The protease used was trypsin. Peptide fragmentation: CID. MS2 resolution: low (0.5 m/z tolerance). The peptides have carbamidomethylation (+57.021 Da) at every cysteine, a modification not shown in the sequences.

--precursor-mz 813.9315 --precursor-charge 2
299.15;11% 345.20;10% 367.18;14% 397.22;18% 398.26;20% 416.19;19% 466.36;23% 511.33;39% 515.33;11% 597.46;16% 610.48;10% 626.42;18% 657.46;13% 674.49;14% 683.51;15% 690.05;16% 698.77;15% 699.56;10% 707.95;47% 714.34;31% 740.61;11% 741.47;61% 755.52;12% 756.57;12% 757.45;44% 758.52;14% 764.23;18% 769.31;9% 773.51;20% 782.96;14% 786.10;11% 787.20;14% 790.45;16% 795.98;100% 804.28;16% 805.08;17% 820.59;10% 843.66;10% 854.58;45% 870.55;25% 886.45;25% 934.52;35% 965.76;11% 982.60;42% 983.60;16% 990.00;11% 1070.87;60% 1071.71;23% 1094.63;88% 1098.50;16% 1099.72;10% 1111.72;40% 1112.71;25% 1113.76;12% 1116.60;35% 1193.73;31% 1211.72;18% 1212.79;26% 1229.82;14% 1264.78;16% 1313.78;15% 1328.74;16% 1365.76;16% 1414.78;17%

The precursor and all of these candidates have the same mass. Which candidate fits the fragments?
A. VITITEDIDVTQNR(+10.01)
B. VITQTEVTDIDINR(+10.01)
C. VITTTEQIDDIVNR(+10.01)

C = VITTTEQIDDIVNR(+10.01).

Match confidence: firm
Labelled peaks:
| m/z | ion |
|---|---|
| 1094.63 | y9-NH3 |
| 741.47 | y6 |
| 707.95 | y12²⁺ |
| 854.58 | y7 |
| 982.60 | y8 |
| 1111.72 | y9 |
| 511.33 | y4 |
| 1116.60 | b10 |
| 1112.71 | y9 M+1 |
| 886.45 | b8 |
| 398.26 | y3 |
| 773.51 | b7 |
| 1211.72 | b11-H2O |
| 626.42 | y5 |
| 397.22 | b4-H2O |
| 1414.78 | y12 |
| 805.08 | parent-H2O²⁺ |
| 1328.74 | b12 |
| 1313.78 | y11 |
| 1229.82 | b11 |
| 657.46 | y11²⁺ |
| 755.52 | b7-H2O or y13-H2O²⁺ |
| 299.15 | y2 |